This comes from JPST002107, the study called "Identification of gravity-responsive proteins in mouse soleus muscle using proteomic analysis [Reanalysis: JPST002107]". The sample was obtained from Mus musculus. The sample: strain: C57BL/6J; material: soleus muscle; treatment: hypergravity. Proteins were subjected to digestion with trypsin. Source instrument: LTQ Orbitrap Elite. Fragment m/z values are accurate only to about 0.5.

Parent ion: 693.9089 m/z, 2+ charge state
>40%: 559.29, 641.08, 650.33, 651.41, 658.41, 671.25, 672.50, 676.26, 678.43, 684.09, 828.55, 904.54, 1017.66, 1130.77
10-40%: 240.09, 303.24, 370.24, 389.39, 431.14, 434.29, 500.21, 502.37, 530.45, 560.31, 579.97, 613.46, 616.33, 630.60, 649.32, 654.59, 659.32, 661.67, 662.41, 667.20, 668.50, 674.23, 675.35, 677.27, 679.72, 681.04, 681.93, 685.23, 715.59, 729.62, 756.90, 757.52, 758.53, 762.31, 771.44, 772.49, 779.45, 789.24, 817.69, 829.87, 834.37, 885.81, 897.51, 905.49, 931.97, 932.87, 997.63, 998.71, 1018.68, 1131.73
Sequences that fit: {"(cam)-AKIIFVVGGPGSGK": "uncertain", "AK(cam)IIFVVGGPGSGK": "outside chance"}
Peak labels (top candidate):
559.29: y7+
1017.66: y11+
904.54: y10+
658.41: y8+
828.55: b7+
1130.77: y12+
1018.68: y11+ isotope
757.52: y9+
502.37: y6+
1131.73: y12+ isotope
905.49: y10+ isotope
659.32: y8+ isotope
370.24: b3+
240.09: b2-NH3+
729.62: b6+
560.31: y7+ isotope
758.53: y9+ isotope
613.46: b5-NH3+